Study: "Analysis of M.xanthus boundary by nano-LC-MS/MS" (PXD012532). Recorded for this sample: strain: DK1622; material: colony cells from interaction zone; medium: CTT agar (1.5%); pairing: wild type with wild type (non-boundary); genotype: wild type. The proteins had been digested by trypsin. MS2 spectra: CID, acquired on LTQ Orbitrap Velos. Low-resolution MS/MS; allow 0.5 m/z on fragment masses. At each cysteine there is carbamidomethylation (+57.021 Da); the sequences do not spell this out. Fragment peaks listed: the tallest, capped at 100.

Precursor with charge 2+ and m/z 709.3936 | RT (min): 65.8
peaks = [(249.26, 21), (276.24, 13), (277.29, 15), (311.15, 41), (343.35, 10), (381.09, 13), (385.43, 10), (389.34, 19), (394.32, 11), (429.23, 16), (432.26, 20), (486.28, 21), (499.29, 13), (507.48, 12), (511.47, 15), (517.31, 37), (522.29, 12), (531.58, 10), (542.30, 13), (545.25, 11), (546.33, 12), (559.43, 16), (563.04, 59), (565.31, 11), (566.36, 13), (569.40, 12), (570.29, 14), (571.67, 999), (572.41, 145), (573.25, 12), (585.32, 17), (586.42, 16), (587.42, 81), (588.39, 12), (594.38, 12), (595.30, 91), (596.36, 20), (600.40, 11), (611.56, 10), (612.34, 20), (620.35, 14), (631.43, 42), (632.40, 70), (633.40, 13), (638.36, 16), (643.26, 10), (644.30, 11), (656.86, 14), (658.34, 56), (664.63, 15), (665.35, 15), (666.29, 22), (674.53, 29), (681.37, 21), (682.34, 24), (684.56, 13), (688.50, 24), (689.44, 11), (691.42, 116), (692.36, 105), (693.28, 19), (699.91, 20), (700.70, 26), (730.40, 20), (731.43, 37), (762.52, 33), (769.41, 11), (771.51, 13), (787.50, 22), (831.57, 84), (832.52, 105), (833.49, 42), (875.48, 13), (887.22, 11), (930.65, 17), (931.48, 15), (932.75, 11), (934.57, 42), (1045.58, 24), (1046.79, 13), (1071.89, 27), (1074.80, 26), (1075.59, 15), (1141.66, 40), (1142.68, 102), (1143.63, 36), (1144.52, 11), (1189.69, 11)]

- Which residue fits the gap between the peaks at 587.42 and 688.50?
  Gap 101.08: threonine (T), residue mass 101.05.

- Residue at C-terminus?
  Arginine [R].

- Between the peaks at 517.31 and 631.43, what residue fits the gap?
  Peak-to-peak difference 114.12; matches asparagine (N), residue mass 114.04.

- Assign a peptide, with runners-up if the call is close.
  YLPNVTVNGAITR
Posterior probability: 0.99
Other possibilities: none close

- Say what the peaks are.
  249.26 = a2 | 517.31 = y5 | 571.67 = y11(2+) | 587.42 = b5 | 588.39 = b5 iso1 | 631.43 = y6 | 688.50 = b6 | 689.44 = b6 iso1 | 730.40 = y7 | 787.50 = b7 | 831.57 = y8 | 1141.66 = y11 | 1142.68 = b11 | 1143.63 = b11 iso1

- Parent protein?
  Outer membrane efflux protein domain protein (MXAN_6487, Q1CYB4), residues 58 to 70.

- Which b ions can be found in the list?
  b5, b6, b7 and b11.